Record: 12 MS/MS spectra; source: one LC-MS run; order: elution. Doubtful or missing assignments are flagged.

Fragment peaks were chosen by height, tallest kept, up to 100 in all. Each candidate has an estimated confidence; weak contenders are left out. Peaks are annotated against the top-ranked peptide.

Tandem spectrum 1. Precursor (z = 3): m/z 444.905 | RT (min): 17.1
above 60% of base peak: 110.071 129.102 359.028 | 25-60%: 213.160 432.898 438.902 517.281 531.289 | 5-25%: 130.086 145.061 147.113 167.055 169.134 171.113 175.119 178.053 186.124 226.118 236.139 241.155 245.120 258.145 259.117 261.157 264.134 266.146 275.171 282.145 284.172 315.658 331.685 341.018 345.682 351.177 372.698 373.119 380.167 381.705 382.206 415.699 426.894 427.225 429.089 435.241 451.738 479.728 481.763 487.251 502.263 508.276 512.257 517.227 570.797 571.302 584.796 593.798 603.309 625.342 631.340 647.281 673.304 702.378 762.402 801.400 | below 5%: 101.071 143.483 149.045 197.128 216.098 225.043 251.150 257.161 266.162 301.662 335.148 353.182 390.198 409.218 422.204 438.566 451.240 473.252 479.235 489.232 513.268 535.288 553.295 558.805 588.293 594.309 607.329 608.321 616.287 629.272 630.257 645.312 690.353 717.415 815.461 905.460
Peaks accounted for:
* 147.113 = y(1)
* 284.172 = y(2)
* 512.257 = y(4)
* 625.342 = y(5)
* 762.402 = y(6)
* 381.705 = y(6)^2
* 481.763 = y(8)^2
* 517.281 = y(9)^2
* 571.302 = b(5)
* 593.798 = b(10)^2
* 129.102 = y(1)-18
* 130.086 = y(1)-17
* 266.162 = y(2)-18
* 608.321 = y(5)-17
* 473.252 = y(8)-17^2
* 508.276 = y(9)-18^2
* 282.145 = b(2)-18
* 353.182 = b(3)-18
* 553.295 = b(5)-18
* 690.353 = b(6)-18
* 345.682 = b(6)-18^2
* 584.796 = b(10)-18^2
* 438.902 = prec-18^3
* 409.218 = internal ASLH
* 479.235 = internal HLNN
* 110.071 = H immonium
Best hit: [+42.0106]-EKASLHLNNHK
Estimated confidence: possible, 50%
Next best: EK[+42.0106]ASLHLNNHK (unlikely, 30%); another sequence or form (unlikely, 20%)
These differ only in where the modification sits.

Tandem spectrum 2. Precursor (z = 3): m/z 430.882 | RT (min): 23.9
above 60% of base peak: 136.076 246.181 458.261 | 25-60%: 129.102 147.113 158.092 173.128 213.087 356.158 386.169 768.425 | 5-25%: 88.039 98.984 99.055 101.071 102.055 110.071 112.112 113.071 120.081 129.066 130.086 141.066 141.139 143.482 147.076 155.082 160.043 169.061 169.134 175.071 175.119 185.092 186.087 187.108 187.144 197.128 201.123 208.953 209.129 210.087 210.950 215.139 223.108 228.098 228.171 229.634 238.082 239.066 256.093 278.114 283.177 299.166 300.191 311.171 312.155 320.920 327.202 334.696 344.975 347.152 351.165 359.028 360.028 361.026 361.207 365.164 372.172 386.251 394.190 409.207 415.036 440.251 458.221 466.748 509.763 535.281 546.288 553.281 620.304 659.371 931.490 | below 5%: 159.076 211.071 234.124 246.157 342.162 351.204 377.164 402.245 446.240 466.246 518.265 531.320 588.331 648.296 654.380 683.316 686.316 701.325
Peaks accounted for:
* 147.113 = y(1)
* 246.181 = y(2)
* 361.207 = y(3)
* 458.261 = y(4)
* 229.634 = y(4)^2
* 654.380 = y(6)
* 768.425 = y(7)
* 931.490 = y(8)
* 466.246 = y(8)^2
* 509.763 = y(9)^2
* 553.281 = y(10)^2
* 186.087 = b(2)
* 129.102 = y(1)-18
* 130.086 = y(1)-17
* 228.171 = y(2)-18
* 440.251 = y(4)-18
* 169.061 = b(2)-17
* 256.093 = b(3)-17
* 158.092 = a(2)
* 311.171 = internal NT[-18.0106]L
* 312.155 = internal PDV
* 409.207 = internal T[-18.0106]LPD
* 88.039 = D immonium
* 136.076 = Y immonium
* 466.748 = y(8)^2 M+1
Best hit: NASSYNT[-18.0106]LPDVK
Estimated confidence: probable, 85%
Next best: another sequence or form (unlikely, 15%)
Modified residues: dehydration on T7
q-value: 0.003
Species: Caenorhabditis elegans

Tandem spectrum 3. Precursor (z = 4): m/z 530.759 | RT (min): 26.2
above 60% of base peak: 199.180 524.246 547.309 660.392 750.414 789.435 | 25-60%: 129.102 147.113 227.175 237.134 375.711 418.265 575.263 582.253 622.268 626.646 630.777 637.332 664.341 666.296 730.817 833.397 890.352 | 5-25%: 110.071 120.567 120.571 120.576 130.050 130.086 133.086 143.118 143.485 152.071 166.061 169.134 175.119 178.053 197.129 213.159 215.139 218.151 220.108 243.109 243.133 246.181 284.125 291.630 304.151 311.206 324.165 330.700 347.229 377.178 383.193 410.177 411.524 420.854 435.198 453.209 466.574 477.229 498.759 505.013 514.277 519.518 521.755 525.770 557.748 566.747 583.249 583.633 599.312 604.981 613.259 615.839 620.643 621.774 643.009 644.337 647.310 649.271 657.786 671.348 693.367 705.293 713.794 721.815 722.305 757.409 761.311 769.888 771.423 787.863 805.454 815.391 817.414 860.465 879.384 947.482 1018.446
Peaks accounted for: no ion series assigned
Best hit: unassigned

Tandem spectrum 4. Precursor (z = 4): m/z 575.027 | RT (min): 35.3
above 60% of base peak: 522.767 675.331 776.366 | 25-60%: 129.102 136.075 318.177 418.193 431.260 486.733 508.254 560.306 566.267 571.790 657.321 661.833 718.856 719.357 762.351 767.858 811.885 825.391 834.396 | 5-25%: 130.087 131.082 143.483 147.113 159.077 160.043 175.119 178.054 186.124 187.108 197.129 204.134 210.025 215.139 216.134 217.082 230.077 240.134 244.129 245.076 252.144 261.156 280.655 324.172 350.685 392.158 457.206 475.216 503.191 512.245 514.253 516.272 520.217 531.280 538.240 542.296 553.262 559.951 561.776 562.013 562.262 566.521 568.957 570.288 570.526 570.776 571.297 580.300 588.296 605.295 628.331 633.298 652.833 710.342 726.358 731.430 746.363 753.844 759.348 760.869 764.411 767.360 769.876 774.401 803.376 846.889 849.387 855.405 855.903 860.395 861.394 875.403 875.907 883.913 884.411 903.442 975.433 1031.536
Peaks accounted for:
* 147.113 = y(1)
* 261.156 = y(2)
* 131.082 = y(2)^2
* 560.306 = y(4)
* 280.655 = y(4)^2
* 774.401 = y(6)
* 903.442 = y(7)
* 1031.536 = y(8)
* 516.272 = y(8)^2
* 580.300 = y(9)^2
* 661.833 = y(10)^2
* 718.856 = y(11)^2
* 776.366 = y(12)^2
* 855.405 = y(14)^2
* 883.913 = y(15)^2
* 216.134 = b(2)
* 418.193 = b(4)
* 531.280 = b(5)
* 588.296 = b(6)
* 675.331 = b(7)
* 746.363 = b(8)
* 861.394 = b(9)
* 975.433 = b(10)
* 762.351 = b(14)^2
* 811.885 = b(15)^2
* 129.102 = y(1)-18
* 130.087 = y(1)-17
* 244.129 = y(2)-17
* 542.296 = y(4)-18
* 571.297 = y(9)-18^2
* 571.790 = y(9)-17^2
* 652.833 = y(10)-18^2
* 710.342 = y(11)-17^2
* 767.360 = y(12)-18^2
* 767.858 = y(12)-17^2
* 846.889 = y(14)-17^2
* 875.403 = y(15)-17^2
* 514.253 = b(5)-17
* 570.288 = b(6)-18
* 657.321 = b(7)-18
* 753.844 = b(14)-17^2
* 803.376 = b(15)-17^2
* 860.395 = b(16)-18^2
* 570.526 = prec-18^4
* 570.776 = prec-17^4
* 159.077 = internal SA
* 230.077 = internal DN
* 136.075 = Y immonium
* 719.357 = y(11)^2 M+1
* 855.903 = y(14)^2 M+1
* 875.907 = y(15)-17^2 M+1
* 884.411 = y(15)^2 M+1
Best hit: SKSDIGSADNYQKEVDE[+57.0215]INK
Estimated confidence: possible, 50%
Next best: SKSDIGSADNYQKEVDEINK[+57.0215] (unlikely, 15%); another sequence or form (unlikely, 35%)
These differ only in where the modification sits.

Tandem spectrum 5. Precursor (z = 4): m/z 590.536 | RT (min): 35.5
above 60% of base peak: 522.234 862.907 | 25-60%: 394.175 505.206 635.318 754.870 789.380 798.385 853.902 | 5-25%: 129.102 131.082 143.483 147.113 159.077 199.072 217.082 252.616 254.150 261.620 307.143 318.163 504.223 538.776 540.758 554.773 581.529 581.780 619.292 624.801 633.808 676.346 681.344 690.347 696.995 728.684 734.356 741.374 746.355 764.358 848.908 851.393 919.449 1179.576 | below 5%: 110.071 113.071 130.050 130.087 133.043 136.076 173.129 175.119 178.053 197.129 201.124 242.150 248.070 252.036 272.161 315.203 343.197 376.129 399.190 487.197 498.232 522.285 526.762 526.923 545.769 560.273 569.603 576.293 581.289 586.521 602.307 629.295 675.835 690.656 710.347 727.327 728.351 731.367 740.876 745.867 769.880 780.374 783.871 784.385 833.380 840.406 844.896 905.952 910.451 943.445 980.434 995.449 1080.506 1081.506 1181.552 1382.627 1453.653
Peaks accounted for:
* 147.113 = y(1)
* 307.143 = y(2)
* 394.175 = y(3)
* 522.234 = y(4)
* 261.620 = y(4)^2
* 635.318 = y(5)
* 318.163 = y(5)^2
* 764.358 = y(6)
* 851.393 = y(7)
* 980.434 = y(8)
* 734.356 = y(19)^3
* 159.077 = b(2)
* 272.161 = b(3)
* 343.197 = b(4)
* 943.445 = b(9)
* 1080.506 = b(10)
* 540.758 = b(10)^2
* 1179.576 = b(11)
* 633.808 = b(12)^2
* 690.347 = b(13)^2
* 754.870 = b(14)^2
* 798.385 = b(15)^2
* 862.907 = b(16)^2
* 919.449 = b(17)^2
* 129.102 = y(1)-18
* 130.087 = y(1)-17
* 504.223 = y(4)-18
* 505.206 = y(4)-17
* 252.616 = y(4)-18^2
* 746.355 = y(6)-18
* 833.380 = y(7)-18
* 254.150 = b(3)-18
* 399.190 = b(8)-17^2
* 581.289 = b(11)-18^2
* 581.780 = b(11)-17^2
* 624.801 = b(12)-18^2
* 681.344 = b(13)-18^2
* 745.867 = b(14)-18^2
* 789.380 = b(15)-18^2
* 853.902 = b(16)-18^2
* 910.451 = b(17)-18^2
* 131.082 = a(2)
* 315.203 = a(4)
* 173.129 = internal SI-28
* 199.072 = internal ES-18
* 201.124 = internal SI
* 217.082 = internal ES
* 242.150 = internal IQ
* 248.070 = internal SC[+57.0215]
* 376.129 = internal QSC[+57.0215]
* 110.071 = H immonium
* 133.043 = C(cam) immonium
* 1081.506 = b(10) M+1
Best hit: GTIAND[+57.0215]KGEHVSIESEIQSC[+57.0215]K
Estimated confidence: possible, 40%
Next best: GTIANDK[+57.0215]GEHVSIESEIQSC[+57.0215]K (unlikely, 25%); GTIANDKGE[+57.0215]HVSIESEIQSC[+57.0215]K (unlikely, 10%); another sequence or form (unlikely, 25%)
These differ only in where the modification sits.

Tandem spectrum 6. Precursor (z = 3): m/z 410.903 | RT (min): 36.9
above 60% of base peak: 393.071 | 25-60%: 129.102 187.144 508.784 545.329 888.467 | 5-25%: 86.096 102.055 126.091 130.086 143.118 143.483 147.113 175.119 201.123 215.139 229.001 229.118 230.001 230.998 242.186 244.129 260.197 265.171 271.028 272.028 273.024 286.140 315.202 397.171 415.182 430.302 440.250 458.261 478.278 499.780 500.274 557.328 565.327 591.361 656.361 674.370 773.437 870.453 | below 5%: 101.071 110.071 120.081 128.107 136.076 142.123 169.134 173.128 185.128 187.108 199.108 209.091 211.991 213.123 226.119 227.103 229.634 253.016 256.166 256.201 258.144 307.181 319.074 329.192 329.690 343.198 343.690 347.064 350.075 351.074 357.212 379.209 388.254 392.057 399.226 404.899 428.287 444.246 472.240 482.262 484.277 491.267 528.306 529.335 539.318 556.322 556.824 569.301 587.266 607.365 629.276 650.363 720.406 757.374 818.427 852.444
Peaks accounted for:
* 147.113 = y(1)
* 260.197 = y(2)
* 430.302 = y(3)
* 545.329 = y(4)
* 674.370 = y(5)
* 773.437 = y(6)
* 888.467 = y(7)
* 508.784 = y(8)^2
* 565.327 = y(9)^2
* 215.139 = b(2)
* 458.261 = b(4)
* 229.634 = b(4)^2
* 557.328 = b(5)
* 343.690 = b(6)^2
* 129.102 = y(1)-18
* 130.086 = y(1)-17
* 242.186 = y(2)-18
* 528.306 = y(4)-17
* 656.361 = y(5)-18
* 870.453 = y(7)-18
* 499.780 = y(8)-18^2
* 500.274 = y(8)-17^2
* 556.322 = y(9)-18^2
* 440.250 = b(4)-18
* 539.318 = b(5)-18
* 187.144 = a(2)
* 529.335 = a(5)
* 404.899 = prec-18^3
* 201.123 = internal VE-28
* 229.118 = internal VE
* 244.129 = internal KD
* 258.144 = internal DK[+42.0106]-28
* 286.140 = internal DK[+42.0106]
* 343.198 = internal KDV
* 357.212 = internal LKD
* 397.171 = internal EDK[+42.0106]-18
* 399.226 = internal DK[+42.0106]I
* 415.182 = internal EDK[+42.0106]
* 472.240 = internal KDVE
* 86.096 = L/I immonium
* 102.055 = E immonium
* 126.091 = K(ac)-17 immonium
* 143.118 = K(ac) immonium
* 556.824 = y(9)-18^2 M+1
Best hit: TLKDVEDK[+42.0106]IK
Estimated confidence: probable, 90%
Modified residues: acetylation on K8
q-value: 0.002
Species: Caenorhabditis elegans

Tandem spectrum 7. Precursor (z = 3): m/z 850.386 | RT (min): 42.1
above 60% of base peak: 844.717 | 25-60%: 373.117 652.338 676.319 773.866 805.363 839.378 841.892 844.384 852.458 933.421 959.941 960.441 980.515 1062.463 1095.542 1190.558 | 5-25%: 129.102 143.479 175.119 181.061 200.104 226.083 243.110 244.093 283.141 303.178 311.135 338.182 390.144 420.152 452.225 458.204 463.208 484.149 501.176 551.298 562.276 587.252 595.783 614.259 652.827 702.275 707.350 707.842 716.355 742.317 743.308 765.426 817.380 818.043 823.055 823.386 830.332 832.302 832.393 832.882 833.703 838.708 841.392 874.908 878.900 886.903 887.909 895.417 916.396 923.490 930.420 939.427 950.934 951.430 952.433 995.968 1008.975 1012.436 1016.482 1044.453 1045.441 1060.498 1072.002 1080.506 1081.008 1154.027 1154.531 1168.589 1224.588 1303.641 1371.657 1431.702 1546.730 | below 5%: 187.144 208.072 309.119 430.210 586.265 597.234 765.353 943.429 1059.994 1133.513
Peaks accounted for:
* 175.119 = y(1)
* 303.178 = y(2)
* 463.208 = y(3)
* 562.276 = y(4)
* 676.319 = y(5)
* 805.363 = y(6)
* 933.421 = y(7)
* 1062.463 = y(8)
* 1190.558 = y(9)
* 595.783 = y(9)^2
* 1303.641 = y(10)
* 1431.702 = y(11)
* 716.355 = y(11)^2
* 895.417 = y(13)^2
* 959.941 = y(14)^2
* 1016.482 = y(15)^2
* 1080.506 = y(16)^2
* 1154.027 = y(17)^2
* 243.110 = b(2)
* 390.144 = b(3)
* 916.396 = y(7)-17
* 458.204 = y(7)-18^2
* 1044.453 = y(8)-18
* 1045.441 = y(8)-17
* 707.350 = y(11)-18^2
* 707.842 = y(11)-17^2
* 886.903 = y(13)-17^2
* 950.934 = y(14)-18^2
* 951.430 = y(14)-17^2
* 1072.002 = y(16)-17^2
* 226.083 = b(2)-17
* 373.117 = b(3)-17
* 501.176 = b(4)-17
* 614.259 = b(5)-17
* 742.317 = b(6)-18
* 743.308 = b(6)-17
* 844.384 = prec-18^3
* 844.717 = prec-17^3
* 244.093 = internal EN
* 960.441 = y(14)^2 M+1
* 1081.008 = y(16)^2 M+1
* 1154.531 = y(17)^2 M+1
Best hit: QNM[+15.9949]QLEWD[+57.0215]QLKEQENVC[+57.0215]QR
Estimated confidence: unlikely, 25%
Next best: another sequence or form (likely, 75%)

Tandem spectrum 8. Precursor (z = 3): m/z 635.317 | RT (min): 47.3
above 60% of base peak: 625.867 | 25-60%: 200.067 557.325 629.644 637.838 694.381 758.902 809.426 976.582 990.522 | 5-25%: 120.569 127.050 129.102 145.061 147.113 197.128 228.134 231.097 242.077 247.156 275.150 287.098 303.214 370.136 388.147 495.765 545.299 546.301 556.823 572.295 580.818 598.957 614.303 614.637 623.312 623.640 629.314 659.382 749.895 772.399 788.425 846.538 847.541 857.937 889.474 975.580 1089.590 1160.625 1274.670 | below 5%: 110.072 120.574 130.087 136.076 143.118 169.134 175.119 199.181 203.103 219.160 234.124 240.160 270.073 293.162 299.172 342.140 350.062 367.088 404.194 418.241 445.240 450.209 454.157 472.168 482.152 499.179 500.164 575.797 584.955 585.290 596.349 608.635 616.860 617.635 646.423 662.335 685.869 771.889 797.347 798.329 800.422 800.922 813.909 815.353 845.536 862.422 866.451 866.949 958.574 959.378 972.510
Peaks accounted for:
* 147.113 = y(1)
* 303.214 = y(2)
* 418.241 = y(3)
* 546.301 = y(4)
* 659.382 = y(5)
* 788.425 = y(6)
* 889.474 = y(7)
* 445.240 = y(7)^2
* 990.522 = y(8)
* 495.765 = y(8)^2
* 1089.590 = y(9)
* 545.299 = y(9)^2
* 1160.625 = y(10)
* 580.818 = y(10)^2
* 1274.670 = y(11)
* 637.838 = y(11)^2
* 694.381 = y(12)^2
* 758.902 = y(13)^2
* 809.426 = y(14)^2
* 866.451 = y(15)^2
* 287.098 = b(2)
* 388.147 = b(3)
* 815.353 = b(7)
* 129.102 = y(1)-18
* 130.087 = y(1)-17
* 972.510 = y(8)-18
* 685.869 = y(12)-17^2
* 749.895 = y(13)-18^2
* 800.422 = y(14)-18^2
* 857.937 = y(15)-17^2
* 270.073 = b(2)-17
* 370.136 = b(3)-18
* 499.179 = b(4)-18
* 500.164 = b(4)-17
* 797.347 = b(7)-18
* 798.329 = b(7)-17
* 145.061 = a(1)
* 629.314 = prec-18^3
* 629.644 = prec-17^3
* 203.103 = internal TT
* 228.134 = internal LN
* 231.097 = internal TE
* 299.172 = internal LNA
* 800.922 = y(14)-18^2 M+1
* 866.949 = y(15)^2 M+1
Best hit: D[+57.0215]NTELNAVTTELQDRK
Estimated confidence: likely, 70%
Next best: [+57.0215]-DNTELNAVTTELQDRK (unlikely, 15%)
These differ only in where the modification sits.
Species: Caenorhabditis elegans

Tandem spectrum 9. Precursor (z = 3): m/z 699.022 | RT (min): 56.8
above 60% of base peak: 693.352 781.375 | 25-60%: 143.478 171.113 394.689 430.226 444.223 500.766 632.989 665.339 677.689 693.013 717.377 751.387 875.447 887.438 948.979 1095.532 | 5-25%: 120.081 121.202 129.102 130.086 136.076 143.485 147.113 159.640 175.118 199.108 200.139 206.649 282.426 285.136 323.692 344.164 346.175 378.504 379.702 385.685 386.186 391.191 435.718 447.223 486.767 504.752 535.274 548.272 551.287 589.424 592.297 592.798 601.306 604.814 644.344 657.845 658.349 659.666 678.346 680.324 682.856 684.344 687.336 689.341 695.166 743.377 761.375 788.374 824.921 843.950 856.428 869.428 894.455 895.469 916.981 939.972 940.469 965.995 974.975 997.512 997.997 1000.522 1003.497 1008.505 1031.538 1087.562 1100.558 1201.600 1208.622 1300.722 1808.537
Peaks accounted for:
* 147.113 = y(1)
* 551.287 = y(4)
* 680.324 = y(5)
* 781.375 = y(6)
* 391.191 = y(6)^2
* 894.455 = y(7)
* 1008.505 = y(8)
* 504.752 = y(8)^2
* 1095.532 = y(9)
* 548.272 = y(9)^2
* 1208.622 = y(10)
* 604.814 = y(10)^2
* 682.856 = y(12)^2
* 751.387 = y(13)^2
* 824.921 = y(14)^2
* 875.447 = y(15)^2
* 948.979 = y(16)^2
* 632.989 = y(16)^3
* 997.512 = y(17)^2
* 665.339 = y(17)^3
* 199.108 = b(2)
* 346.175 = b(3)
* 447.223 = b(4)
* 788.374 = b(7)
* 394.689 = b(7)^2
* 887.438 = b(8)
* 444.223 = b(8)^2
* 1000.522 = b(9)
* 500.766 = b(9)^2
* 1087.562 = b(10)
* 1201.600 = b(11)
* 601.306 = b(11)^2
* 657.845 = b(12)^2
* 974.975 = b(17)^2
* 129.102 = y(1)-18
* 130.086 = y(1)-17
* 717.377 = y(6)-64
* 1031.538 = y(9)-64
* 916.981 = y(16)-64^2
* 939.972 = y(16)-18^2
* 940.469 = y(16)-17^2
* 385.685 = b(7)-18^2
* 869.428 = b(8)-18
* 535.274 = b(10)-18^2
* 592.297 = b(11)-18^2
* 592.798 = b(11)-17^2
* 171.113 = a(2)
* 677.689 = prec-64^3
* 693.013 = prec-18^3
* 693.352 = prec-17^3
* 285.136 = internal FH
* 120.081 = F immonium
* 658.349 = b(12)^2 M+1
Best hit: TPFTFHGVISNITEM[+15.9949]KEK
Estimated confidence: confident, 99%
Modified residues: oxidation on M15
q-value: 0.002
Species: Caenorhabditis elegans

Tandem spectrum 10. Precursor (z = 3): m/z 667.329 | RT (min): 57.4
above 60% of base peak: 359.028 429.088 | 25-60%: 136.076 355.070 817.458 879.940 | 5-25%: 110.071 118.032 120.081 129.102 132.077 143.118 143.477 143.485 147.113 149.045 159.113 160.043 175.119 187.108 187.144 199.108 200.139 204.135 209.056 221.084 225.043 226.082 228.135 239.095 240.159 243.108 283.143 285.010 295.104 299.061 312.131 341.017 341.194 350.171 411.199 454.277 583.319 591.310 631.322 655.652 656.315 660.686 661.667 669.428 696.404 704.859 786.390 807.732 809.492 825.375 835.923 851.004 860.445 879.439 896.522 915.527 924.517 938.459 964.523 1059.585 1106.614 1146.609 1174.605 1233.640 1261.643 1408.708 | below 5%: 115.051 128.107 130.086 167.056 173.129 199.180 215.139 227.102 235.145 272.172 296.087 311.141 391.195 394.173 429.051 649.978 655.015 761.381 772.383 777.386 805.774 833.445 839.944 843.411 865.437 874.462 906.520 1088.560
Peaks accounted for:
* 147.113 = y(1)
* 204.135 = y(2)
* 341.194 = y(3)
* 454.277 = y(4)
* 583.319 = y(5)
* 696.404 = y(6)
* 809.492 = y(7)
* 896.522 = y(8)
* 1059.585 = y(9)
* 1174.605 = y(10)
* 1261.643 = y(11)
* 631.322 = y(11)^2
* 1408.708 = y(12)
* 704.859 = y(12)^2
* 786.390 = y(13)^2
* 835.923 = y(14)^2
* 879.439 = y(15)^2
* 243.108 = b(2)
* 129.102 = y(1)-18
* 130.086 = y(1)-17
* 187.108 = y(2)-17
* 777.386 = y(13)-18^2
* 226.082 = b(2)-17
* 312.131 = b(3)-18
* 411.199 = b(4)-18
* 350.171 = internal SVY
* 110.071 = H immonium
* 120.081 = F immonium
* 136.076 = Y immonium
* 879.940 = y(15)^2 M+1
Best hit: NQSVYFSS[+27.9949]YSLLELHGK
Estimated confidence: possible, 45%
Next best: NQSVYFS[+27.9949]SYSLLELHGK (possible, 40%); another sequence or form (unlikely, 15%)
These differ only in where the modification sits.
Species: Caenorhabditis elegans

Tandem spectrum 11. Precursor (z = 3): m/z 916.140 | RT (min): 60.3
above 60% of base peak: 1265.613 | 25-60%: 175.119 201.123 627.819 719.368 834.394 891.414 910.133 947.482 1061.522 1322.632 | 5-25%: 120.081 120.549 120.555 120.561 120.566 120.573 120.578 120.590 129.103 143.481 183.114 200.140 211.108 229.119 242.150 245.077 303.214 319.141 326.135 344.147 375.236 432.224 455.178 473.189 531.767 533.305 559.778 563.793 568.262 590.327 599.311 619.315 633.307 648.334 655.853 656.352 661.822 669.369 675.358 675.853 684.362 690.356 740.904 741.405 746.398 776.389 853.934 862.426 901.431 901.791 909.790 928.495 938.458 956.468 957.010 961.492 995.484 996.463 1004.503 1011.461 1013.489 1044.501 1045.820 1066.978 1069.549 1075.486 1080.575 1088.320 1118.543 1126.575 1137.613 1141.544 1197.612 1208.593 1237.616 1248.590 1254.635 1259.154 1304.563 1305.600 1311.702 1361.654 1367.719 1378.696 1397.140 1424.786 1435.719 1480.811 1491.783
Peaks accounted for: no ion series assigned
Best hit: unassigned

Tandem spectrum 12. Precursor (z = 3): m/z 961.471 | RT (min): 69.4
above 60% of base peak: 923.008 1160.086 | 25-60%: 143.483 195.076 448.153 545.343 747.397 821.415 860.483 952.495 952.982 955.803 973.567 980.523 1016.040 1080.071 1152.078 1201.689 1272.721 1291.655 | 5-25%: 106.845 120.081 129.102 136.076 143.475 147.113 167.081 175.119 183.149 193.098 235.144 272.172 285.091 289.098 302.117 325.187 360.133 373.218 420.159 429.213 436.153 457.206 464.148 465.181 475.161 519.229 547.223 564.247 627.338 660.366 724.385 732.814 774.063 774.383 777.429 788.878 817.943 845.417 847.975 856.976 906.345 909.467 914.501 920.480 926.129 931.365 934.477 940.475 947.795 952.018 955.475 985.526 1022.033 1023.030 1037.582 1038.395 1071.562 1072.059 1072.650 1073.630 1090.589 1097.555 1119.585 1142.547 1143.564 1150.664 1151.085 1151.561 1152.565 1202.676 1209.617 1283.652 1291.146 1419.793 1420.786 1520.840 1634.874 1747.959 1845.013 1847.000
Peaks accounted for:
* 147.113 = y(1)
* 545.343 = y(4)
* 660.366 = y(5)
* 747.397 = y(6)
* 860.483 = y(7)
* 973.567 = y(8)
* 1201.689 = y(10)
* 1272.721 = y(11)
* 1419.793 = y(12)
* 1520.840 = y(13)
* 1634.874 = y(14)
* 817.943 = y(14)^2
* 1747.959 = y(15)
* 1845.013 = y(16)
* 923.008 = y(16)^2
* 980.523 = y(17)^2
* 1016.040 = y(18)^2
* 1080.071 = y(19)^2
* 1160.086 = y(20)^2
* 1209.617 = y(21)^2
* 1291.146 = y(22)^2
* 302.117 = b(2)
* 465.181 = b(3)
* 564.247 = b(4)
* 1038.395 = b(8)
* 129.102 = y(1)-18
* 914.501 = y(16)-17^2
* 1071.562 = y(19)-17^2
* 1151.085 = y(20)-18^2
* 1151.561 = y(20)-17^2
* 285.091 = b(2)-17
* 448.153 = b(3)-17
* 547.223 = b(4)-17
* 906.345 = b(7)-17
* 955.475 = prec-18^3
* 955.803 = prec-17^3
* 289.098 = internal C[+57.0215]Q
* 325.187 = internal PIN
* 360.133 = internal C[+57.0215]QA
* 475.161 = internal C[+57.0215]QAD
* 120.081 = F immonium
* 136.076 = Y immonium
* 1072.059 = y(19)-17^2 M+1
* 1291.655 = y(22)^2 M+1
* 1420.786 = y(12) M+1
Best hit: [+26.0157]-QM[+15.9949]YVC[+57.0215]QADPINTFAEVLISDLREK
Estimated confidence: likely, 75%
Next best: another sequence or form (unlikely, 25%)

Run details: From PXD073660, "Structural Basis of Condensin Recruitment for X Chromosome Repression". The sample analysed here came from Caenorhabditis elegans. The study asks how the C. elegans dosage compensation condensin IDC is recruited to the X chromosomes and identifies SDC-3 as an adaptor binding the DPY-27 elbow. Purified recombinant condensin IDC subcomplexes and SDC-3 fragments were cross-linked with BS3 and analysed by cross-linking mass spectrometry to support cryo-EM structural modelling. Recorded for this sample: treatment: BS3 cross-linking; dose: 0.5 mM BS3; extract: in-gel trypsin digest of cross-linked bands. The digestion used trypsin. Measurements were performed with Orbitrap Ascend as the instrument.